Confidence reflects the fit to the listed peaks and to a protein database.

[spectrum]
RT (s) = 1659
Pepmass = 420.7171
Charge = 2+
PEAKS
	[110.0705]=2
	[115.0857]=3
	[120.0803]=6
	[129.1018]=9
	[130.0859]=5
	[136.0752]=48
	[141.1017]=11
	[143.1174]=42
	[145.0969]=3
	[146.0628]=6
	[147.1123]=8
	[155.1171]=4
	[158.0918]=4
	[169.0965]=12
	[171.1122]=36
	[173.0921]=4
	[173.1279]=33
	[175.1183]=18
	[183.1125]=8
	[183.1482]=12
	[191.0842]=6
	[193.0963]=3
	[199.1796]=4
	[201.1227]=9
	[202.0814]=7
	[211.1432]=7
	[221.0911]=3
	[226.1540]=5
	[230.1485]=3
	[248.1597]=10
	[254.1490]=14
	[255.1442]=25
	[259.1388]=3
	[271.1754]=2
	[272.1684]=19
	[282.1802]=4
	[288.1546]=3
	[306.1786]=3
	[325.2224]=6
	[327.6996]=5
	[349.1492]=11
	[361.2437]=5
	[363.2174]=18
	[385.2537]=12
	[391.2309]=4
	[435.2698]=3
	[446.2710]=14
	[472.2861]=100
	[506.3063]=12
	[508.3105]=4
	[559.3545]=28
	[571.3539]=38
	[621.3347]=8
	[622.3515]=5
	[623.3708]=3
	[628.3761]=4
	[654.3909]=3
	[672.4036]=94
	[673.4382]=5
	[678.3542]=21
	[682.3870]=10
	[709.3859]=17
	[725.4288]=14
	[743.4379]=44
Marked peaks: 147.1123 -> y1; 248.1597 -> y2; 361.2437 -> y3; 508.3105 -> y4; 622.3515 -> y5; 709.3859 -> y6; 129.1018 -> y1-H2O; 130.0859 -> y1-NH3; 230.1485 -> y2-H2O; 191.0842 -> a2; 120.0803 -> immonium F
Suggested sequence: MSNFLTK (high, 90%)
Modifications: none
Theoretical neutral mass: 839.4211 Da
Mass error: -1.8 ppm
Backbone bonds with an ion: 6 of 6
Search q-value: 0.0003
Observed mass: 839.420 Da
Residues the ladder does not order: none

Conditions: Enzymatic digestion was performed using trypsin. Spectra from Orbitrap Exploris 480, fragmentation method HCD.